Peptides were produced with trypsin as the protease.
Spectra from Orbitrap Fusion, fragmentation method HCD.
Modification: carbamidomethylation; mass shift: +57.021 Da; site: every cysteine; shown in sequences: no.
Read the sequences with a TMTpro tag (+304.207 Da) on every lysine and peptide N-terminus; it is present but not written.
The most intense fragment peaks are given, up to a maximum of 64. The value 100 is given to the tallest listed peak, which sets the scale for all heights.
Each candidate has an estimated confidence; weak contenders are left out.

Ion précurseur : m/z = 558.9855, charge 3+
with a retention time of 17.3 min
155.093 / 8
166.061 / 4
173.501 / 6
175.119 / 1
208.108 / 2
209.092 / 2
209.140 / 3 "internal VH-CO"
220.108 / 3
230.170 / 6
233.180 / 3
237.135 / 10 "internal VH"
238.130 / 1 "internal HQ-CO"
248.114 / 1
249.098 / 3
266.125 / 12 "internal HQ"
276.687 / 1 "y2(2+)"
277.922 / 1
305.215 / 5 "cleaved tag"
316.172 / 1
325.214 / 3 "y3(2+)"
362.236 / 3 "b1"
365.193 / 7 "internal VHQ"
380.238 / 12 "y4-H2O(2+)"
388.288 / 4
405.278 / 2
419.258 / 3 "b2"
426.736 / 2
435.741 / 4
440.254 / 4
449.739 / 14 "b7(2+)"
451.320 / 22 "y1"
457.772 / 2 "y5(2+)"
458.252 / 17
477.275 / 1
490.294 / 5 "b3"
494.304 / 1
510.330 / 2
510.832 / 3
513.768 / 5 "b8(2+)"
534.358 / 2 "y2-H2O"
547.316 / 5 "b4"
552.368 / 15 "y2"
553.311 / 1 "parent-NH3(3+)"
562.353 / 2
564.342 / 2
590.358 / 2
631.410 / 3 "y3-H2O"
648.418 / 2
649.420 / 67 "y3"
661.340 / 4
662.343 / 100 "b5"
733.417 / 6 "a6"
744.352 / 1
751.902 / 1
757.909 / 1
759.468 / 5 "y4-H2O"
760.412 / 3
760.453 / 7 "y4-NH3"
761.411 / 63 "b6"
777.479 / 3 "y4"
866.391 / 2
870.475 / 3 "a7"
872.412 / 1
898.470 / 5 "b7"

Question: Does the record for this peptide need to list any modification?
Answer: None to report.

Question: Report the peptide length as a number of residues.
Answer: 11 residues.

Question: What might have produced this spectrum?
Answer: {"GGAGDVHQPTK": 0.99}

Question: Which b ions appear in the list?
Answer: b1, b2, b3, b4, b5, b6, b7 and b8.

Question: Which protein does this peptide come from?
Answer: Neurexin-2 (Nrxn2, Q63374), residues 273 to 283; number of other genes with the same peptide: 1.

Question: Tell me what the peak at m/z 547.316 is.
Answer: The identity of the m/z 547.316 peak is b4: the first 4 residues (GGAG), charge 1+.

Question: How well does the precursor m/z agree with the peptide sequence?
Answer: Error in ppm: 0.0 (calculated m/z 558.9855).